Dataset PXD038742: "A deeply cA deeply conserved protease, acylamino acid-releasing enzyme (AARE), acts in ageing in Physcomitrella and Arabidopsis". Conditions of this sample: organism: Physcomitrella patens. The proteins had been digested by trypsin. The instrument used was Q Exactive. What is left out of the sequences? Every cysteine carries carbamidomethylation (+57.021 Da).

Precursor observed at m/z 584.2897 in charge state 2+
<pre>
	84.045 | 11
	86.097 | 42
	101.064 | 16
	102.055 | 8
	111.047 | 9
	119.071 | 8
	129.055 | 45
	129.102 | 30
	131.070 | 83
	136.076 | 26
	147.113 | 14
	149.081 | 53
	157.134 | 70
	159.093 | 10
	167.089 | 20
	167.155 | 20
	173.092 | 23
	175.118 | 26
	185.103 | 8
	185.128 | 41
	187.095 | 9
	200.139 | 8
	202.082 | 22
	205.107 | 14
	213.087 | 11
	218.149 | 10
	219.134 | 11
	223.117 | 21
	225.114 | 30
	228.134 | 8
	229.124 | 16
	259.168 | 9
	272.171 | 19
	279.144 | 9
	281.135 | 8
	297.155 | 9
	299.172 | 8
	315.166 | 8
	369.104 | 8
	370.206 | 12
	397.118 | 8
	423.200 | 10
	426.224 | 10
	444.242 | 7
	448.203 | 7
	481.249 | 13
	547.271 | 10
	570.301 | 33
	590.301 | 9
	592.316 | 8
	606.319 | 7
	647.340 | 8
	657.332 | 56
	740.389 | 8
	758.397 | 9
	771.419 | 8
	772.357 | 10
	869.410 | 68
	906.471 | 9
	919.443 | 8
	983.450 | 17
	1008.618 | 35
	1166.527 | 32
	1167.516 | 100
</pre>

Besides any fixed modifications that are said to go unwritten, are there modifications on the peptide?
Nope.

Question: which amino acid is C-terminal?
Residue: arginine (R).

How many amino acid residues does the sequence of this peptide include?
It has 11 residues.

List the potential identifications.
AINPDSPSPNR
Estimated confidence: 99%

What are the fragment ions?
[(86.097, "immonium L/I"), (157.134, "a2"), (175.118, "y1"), (185.128, "b2"), (299.172, "b3"), (570.301, "y5"), (657.332, "y6"), (772.357, "y7"), (869.410, "y8"), (983.450, "y9")]

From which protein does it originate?
PUM-HD domain-containing protein (LOC112288097, A0A2K1JXY2, Physcomitrium patens), residues 450 to 460.

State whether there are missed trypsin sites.
There are none.